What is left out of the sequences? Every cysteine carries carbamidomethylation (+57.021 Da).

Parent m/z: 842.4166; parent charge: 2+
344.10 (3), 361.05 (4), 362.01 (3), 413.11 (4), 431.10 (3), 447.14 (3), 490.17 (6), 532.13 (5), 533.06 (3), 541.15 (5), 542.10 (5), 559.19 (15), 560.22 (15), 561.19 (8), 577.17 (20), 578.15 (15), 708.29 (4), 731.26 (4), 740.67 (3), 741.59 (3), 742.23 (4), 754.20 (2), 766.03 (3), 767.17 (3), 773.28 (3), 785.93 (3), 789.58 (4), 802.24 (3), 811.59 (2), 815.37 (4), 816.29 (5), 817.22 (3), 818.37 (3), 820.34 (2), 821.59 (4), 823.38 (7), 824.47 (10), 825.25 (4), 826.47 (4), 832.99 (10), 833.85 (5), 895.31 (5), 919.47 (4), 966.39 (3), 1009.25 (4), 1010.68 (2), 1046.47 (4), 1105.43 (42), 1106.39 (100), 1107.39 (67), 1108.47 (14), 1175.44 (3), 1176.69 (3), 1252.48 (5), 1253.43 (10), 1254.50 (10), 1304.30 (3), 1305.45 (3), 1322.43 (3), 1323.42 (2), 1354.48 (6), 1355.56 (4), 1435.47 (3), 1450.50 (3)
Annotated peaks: 361.05 is y3 +ITK, 490.17 is y4 +E, 561.19 is y5 +A, 708.29 is y6 +F, 823.38 is y7 +D, 1106.39 is y10 +PN[Deamidated]A, 1253.43 is y11 +F, 1354.48 is y12 +T, 577.17 is b5, 1322.43 is b12, 1435.47 is b13 +I, 344.10 is y3-NH3, 413.11 is b4-NH3, 559.19 is b5-H2O, 1105.43 is b10-NH3, 1175.44 is b11-H2O, 1305.45 is b12-NH3, 832.99 is prec-H2O 2+, 1107.39 is y10 isotope, 1323.42 is b12 isotope, 1355.56 is y12 isotope
Candidates, best first:
1. LSQTFPN[Deamidated]ADFAEITK at M+1	85%
Modified residues: deamidation on N7
Matched intensity: 62%
Bond coverage: 9 of 14
Observed mass: 1682.819 Da (M+1 peak)
Residues whose order the peaks leave open: L1-Q3, P6-A8, T14-K15

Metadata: Proteins were subjected to digestion with trypsin. The method of fragmentation was CID. Fragments were measured at unit resolution, so match them within 0.5 m/z.